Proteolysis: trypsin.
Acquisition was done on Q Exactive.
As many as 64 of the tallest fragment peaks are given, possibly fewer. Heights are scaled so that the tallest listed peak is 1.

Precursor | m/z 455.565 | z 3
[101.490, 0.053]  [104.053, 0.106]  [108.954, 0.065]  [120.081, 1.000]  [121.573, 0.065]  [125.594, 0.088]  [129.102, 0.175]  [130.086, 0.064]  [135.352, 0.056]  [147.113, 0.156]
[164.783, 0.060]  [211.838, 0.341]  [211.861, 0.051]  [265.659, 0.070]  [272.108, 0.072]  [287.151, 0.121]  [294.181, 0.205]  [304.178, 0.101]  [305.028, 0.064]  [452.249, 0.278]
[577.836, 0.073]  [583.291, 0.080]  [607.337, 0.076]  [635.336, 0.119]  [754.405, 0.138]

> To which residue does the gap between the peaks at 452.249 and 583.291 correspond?
With a residue mass of 131.040, methionine (M) matches the gap of 131.042.

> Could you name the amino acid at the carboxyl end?
K (lysine).

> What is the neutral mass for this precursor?
The m/z less the proton mass (1.00728), all multiplied by 3, is 1363.673 Da.

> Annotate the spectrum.
y1 147.113, y2 294.181, y4 452.249, y5 583.291, b2 304.178, b5 635.336, y1-H2O 129.102, y1-NH3 130.086, b2-NH3 287.151, a5 607.337, imm. M 104.053, imm. F 120.081

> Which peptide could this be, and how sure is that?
{"FRFPSFMSAFK": "99%"}